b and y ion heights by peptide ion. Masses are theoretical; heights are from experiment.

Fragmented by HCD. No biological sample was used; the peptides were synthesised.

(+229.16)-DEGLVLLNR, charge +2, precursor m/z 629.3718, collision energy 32
175.119 66 y1
289.162 9 y2
345.197 42 b1
402.246 8 y3
474.240 33 b2
515.330 13 y4
531.261 14 b3
614.398 12 y5
644.345 60 b4
727.482 5 y6
743.414 100 b5
784.504 40 y7
856.498 85 b6
913.547 50 y8
969.582 36 b7
1083.625 29 b8

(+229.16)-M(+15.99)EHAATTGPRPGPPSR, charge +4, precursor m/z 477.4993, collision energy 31
175.119 18 y1
288.500 3 y8(3+)
322.157 62 b3(2+)
357.676 37 b4(2+)
383.720 3 y7(2+)
393.194 15 b5(2+)
432.246 11 y8(2+)
443.718 3 b6(2+)
456.257 5 y4
460.757 28 y9(2+)
467.916 4 y14(3+)
506.248 8 b2
511.281 42 y10(2+)
522.753 9 b8(2+)
561.804 79 y11(2+)
597.323 100 y12(2+)
610.331 4 y6
632.841 48 y13(2+)
643.307 10 b3
766.432 5 y7

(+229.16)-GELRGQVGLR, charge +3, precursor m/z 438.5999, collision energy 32
175.119 61 y1
288.203 6 y2
343.213 5 b4(2+)
345.224 42 y3
371.724 9 b5(2+)
416.234 4 b2
435.753 74 b6(2+)
444.293 49 y4
449.783 22 y8(2+)
485.288 17 b7(2+)
513.798 100 b8(2+)
514.304 44 y9(2+)
529.318 8 b3
570.340 23 b9(2+)
572.352 21 y5
629.373 47 y6
742.441 28 b5
870.500 19 b6
1026.589 15 b8
1027.601 6 y9

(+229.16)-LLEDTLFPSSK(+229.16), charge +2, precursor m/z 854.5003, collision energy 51
343.254 100 b1
376.276 17 y1
456.338 27 b2
463.308 10 y2
550.340 7 y3
585.381 17 b3
647.393 14 y4
700.408 62 b4
794.461 2 y5
801.456 9 b5
914.540 1 b6

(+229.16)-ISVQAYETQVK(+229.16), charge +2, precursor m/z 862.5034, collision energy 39
343.254 81 b1
376.276 100 y1
430.286 96 b2
475.344 40 y2
529.355 42 b3
603.403 20 y3
657.413 57 b4
704.450 27 y4
728.450 40 b5
833.493 12 y5
891.514 16 b6
996.556 12 y6
1020.556 16 b7
1067.593 13 y7
1121.604 7 b8
1195.652 7 y8
1249.663 6 b9
1294.720 2 y9
1348.731 2 b10
1381.752 6 y10

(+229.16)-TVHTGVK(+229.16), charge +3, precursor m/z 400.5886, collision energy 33
284.176 45 b3(2+)
331.218 21 b1
334.700 18 b4(2+)
363.211 10 b5(2+)
376.276 68 y1
385.740 5 y5(2+)
412.745 7 b6(2+)
430.286 100 b2
475.344 22 y2
532.366 65 y3
567.345 16 b3
633.413 33 y4

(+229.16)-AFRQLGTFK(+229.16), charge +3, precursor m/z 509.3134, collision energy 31
262.176 11 y2(2+)
301.207 13 b1
302.692 66 b3(2+)
312.700 4 y3(2+)
366.721 23 b4(2+)
376.276 70 y1
423.263 12 b5(2+)
448.276 13 b2
451.774 13 b6(2+)
502.298 17 b7(2+)
523.344 75 y2
539.832 5 y7(2+)
575.832 13 b8(2+)
604.377 22 b3
613.366 19 y8(2+)
624.392 37 y3
681.413 100 y4
794.497 29 y5
922.556 22 y6
1003.589 6 b7

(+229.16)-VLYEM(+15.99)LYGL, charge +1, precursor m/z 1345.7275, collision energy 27
329.239 31 b1
352.187 1 y3
442.323 46 b2
465.271 2 y4
605.386 46 b3
612.306 2 y5
734.429 78 b4
881.464 53 b5
904.412 2 y7
994.548 91 b6
1017.496 6 y8
1157.611 100 b7
1214.633 33 b8

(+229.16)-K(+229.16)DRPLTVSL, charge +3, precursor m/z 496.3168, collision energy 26
132.102 32 y1
219.134 78 y2
351.731 22 b2(2+)
429.782 11 b3(2+)
534.850 5 b5(2+)
585.374 37 b6(2+)
629.387 7 y6
634.908 100 b7(2+)
678.424 72 b8(2+)
785.488 8 y7